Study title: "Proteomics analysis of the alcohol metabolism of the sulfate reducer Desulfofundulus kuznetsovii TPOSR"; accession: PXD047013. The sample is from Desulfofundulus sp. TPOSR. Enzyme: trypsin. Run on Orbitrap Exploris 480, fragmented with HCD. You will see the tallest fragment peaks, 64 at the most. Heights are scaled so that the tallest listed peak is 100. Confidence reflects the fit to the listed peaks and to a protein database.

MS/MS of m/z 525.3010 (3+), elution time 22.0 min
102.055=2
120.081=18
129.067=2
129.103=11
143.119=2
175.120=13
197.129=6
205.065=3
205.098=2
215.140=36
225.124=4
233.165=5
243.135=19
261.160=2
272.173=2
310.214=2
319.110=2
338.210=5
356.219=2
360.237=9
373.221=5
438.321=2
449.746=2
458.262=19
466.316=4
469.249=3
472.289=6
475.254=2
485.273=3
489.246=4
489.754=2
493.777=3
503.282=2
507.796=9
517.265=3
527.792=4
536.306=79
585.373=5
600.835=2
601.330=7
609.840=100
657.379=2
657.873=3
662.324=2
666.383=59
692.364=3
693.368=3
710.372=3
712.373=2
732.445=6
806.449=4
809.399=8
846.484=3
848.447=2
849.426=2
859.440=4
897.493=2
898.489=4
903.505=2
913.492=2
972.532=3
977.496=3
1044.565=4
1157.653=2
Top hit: EIIFGVGGGIRDGKK[Formyl]
Probability: 0.20
Also possible: EIIFGVGGGIRDGK[Formyl]K [0.20]
Localization is not certain.
Matched peaks (best match): 609.840 [y12 2+]; 536.306 [y11 2+]; 666.383 [y13 2+]; 215.140 [a2]; 243.135 [b2]; 458.262 [y9 2+]; 120.081 [F immonium]; 507.796 [y10 2+]; 601.330 [y12-NH3 2+]; 338.210 [b3-H2O]; 527.792 [y11-NH3 2+]; 225.124 [b2-H2O]; 898.489 [y9-NH3]; 657.873 [y13-NH3 2+]; 485.273 [b4-H2O]; 356.219 [b3]; 600.835 [y12-H2O 2+]; 102.055 [a1]; 449.746 [y9-NH3 2+]; 897.493 [y9-H2O]; 475.254 [y4]; 503.282 [b4]; 657.379 [y13-H2O 2+]; 205.098 [int(FG)]